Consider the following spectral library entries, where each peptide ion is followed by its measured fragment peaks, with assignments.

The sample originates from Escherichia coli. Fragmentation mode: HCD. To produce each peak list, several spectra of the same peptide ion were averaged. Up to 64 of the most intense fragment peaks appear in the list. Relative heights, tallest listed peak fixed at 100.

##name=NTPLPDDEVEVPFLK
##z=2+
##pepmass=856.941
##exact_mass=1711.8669
m/z	INTENSITY	annotation
120.0811	15	imm(F)
129.0660	6
129.1024	18	y1-H2O
130.0864	7	y1-NH3
136.0758	12
143.0820	14
147.1129	13	y1
159.0915	4
171.0765	16
171.1127	4
173.1285	4
175.1193	10
181.0970	6
183.1493	74
185.0922	5	PD-CO internal
188.1030	34	a2
198.0874	5	b2-H2O
199.1805	6
201.1234	5
209.0912	4
213.0870	9	PD internal
215.1390	4
216.0980	31	b2
217.1342	4	PF-CO internal
226.1185	5
227.1753	4
228.1344	5
245.1288	9	PF internal
260.1969	12	y2
269.1247	7
284.1606	6
295.1403	15	b3-H2O
296.1220	6	b3-NH3
313.1510	12	b3
328.1140	11	PDD internal
358.2125	7	PFL internal
398.2408	6	a4
408.2245	6	b4-H2O
409.2081	6	b4-NH3
426.2355	7	b4
457.1566	15	PDDE internal
504.3182	87	y4
556.2242	12	PDDEV internal
603.3872	16	y5
644.3280	73	y11 2+
667.2619	4
685.2655	20	PDDEVE internal
700.8692	7	y12 2+
732.4302	16	y6
749.3960	13	y13 2+
756.3407	4
766.3416	5
785.3341	7
831.5006	10	y7
847.9348	5	precursor-H2O 2+
848.4410	7	precursor-H2O 2+ 13C
895.4027	7
960.5475	8	y8
995.4822	5
1075.5679	12	y9
1190.5941	11	y10
1287.6475	100	y11
1400.7324	6	y12
1497.7843	21	y13
Probability correct: 99%

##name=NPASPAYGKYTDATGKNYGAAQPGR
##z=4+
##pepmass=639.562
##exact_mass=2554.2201
m/z	INTENSITY	annotation
186.1247	5
195.0781	4	b2-NH3
206.9919	4
209.1048	6
212.1044	9	b2
218.1515	4
233.1662	8
238.1213	4
257.1414	6
265.1202	16
266.1160	10	b3-NH3
268.1104	7
273.1361	5
275.1046	4
283.1414	4	b3
285.1367	27
293.1153	18
301.1322	6
302.0545	6
329.1949	15	y3
356.1742	6
362.1681	5
365.2202	4
442.2819	4
504.9267	25
528.2867	6	y5
571.2625	11
589.9525	8
590.2860	10
617.6688	4
625.3106	15
627.3034	7
627.6300	6
629.3218	4
631.3133	4
633.3137	5	b12 2+
633.6615	6
633.9839	6	b18 3+
634.3055	5
645.8326	4	y13 2+
656.3563	15	y7
672.8403	10
703.3477	5	y14 2+
708.3530	13
729.3683	15	y21 3+
747.8837	7
753.8769	6	y15 2+
755.2623	4
756.8864	100
758.3679	8	b8
768.8385	4
780.3782	9
813.4201	12
813.9352	5
815.8994	25
819.4291	9	y8
827.8438	9
835.4076	6	y16 2+
844.4276	4
886.4406	6	b9
927.9645	6	y18 2+
933.4572	9	y9
1045.5183	4
1094.5691	4
Probability correct: 99%

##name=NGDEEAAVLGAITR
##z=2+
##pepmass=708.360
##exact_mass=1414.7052
m/z	INTENSITY	annotation
101.0715	11
102.0554	18	imm(E)
110.0717	25
116.0711	13
120.0811	27
127.0505	12
127.0867	10
129.1025	54
130.0866	16
136.0758	35
141.1025	16
147.1129	30
155.0454	11	b2-NH3
155.0815	19
169.0973	24
169.1337	10
172.0718	58	b2
175.1193	31	y1
183.1131	17
183.1494	21
186.1238	17
187.0714	9
197.1287	13	IT-H2O internal
199.1083	14
201.1237	32
213.0873	12
214.1189	57
215.1398	11	IT internal
217.0820	10	DE-CO internal
217.1359	33
226.1195	15
227.1028	17
229.1186	14
230.1143	10
241.0818	11	EE-H2O internal
244.1297	31
244.1658	12
245.0766	14	DE internal
259.0932	14	EE internal
263.1401	13
270.0719	17	b3-NH3
276.1666	14	y2
284.1237	26
287.0990	36	b3
389.2474	15	y3
398.1303	13	b4-H2O
416.1409	15	b4
460.2884	11	y4
517.3099	86	y5
528.1623	10	b5-NH3
529.2988	54
545.2832	25
560.2715	11
599.1947	11	b6-NH3
630.3943	100	y6
670.2342	12	b7-NH3
687.2605	10	b7
729.4633	76	y7
800.5007	96	y8
871.5371	96	y9
1000.5812	51	y10
1088.5638	18
1129.6235	29	y11
1244.6464	11	y12
Probability correct: 99%

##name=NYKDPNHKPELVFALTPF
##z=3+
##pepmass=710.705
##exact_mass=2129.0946
m/z	INTENSITY	annotation
147.1128	2
157.1336	2	AL-CO internal
171.1128	5	TP-CO internal
175.1192	2
185.1284	2	AL internal
191.1177	2	FA-CO internal
197.1281	2	LT-H2O internal
199.1081	3	TP internal
199.1806	2
200.1397	3
215.1390	2	LT internal
217.1346	1
219.1129	3	FA internal
227.1027	3	PE internal
228.1345	1
233.0925	2
244.1293	2	KD internal
247.1443	1	VF internal
250.1188	11	a2
263.1391	100	y2
278.1136	4	b2
284.1971	2
340.1871	4	PEL internal
364.1874	6	y3
439.2565	2	PELV internal
499.2482	1	b8 2+
504.2104	2	b4-NH3
521.2360	12	b4
656.3741	2
657.3611	2	PELVFA internal
704.3668	2
718.3707	4	b12 2+
745.4076	1
753.8926	2
769.3921	2
777.8981	2
791.9050	4	b13 2+
803.4105	3
813.4267	2
818.9135	2	b14-NH3 2+
827.4242	10	b14 2+
858.4367	1
861.4536	2
866.4373	3
866.9390	4
869.3934	4	b7
869.9611	2
875.4560	1	b15-NH3 2+
877.9550	2
883.9650	5	b15 2+
912.4835	2
915.5049	2
923.4843	2
925.4870	2	b16-H2O 2+
925.9851	3	b16-NH3 2+
934.4904	4	b16 2+
957.5152	1
997.4871	3	b8
1092.5403	2
1133.6097	2
1171.6527	2
1246.6937	1
1329.7081	1
1348.7456	2
Probability correct: 99%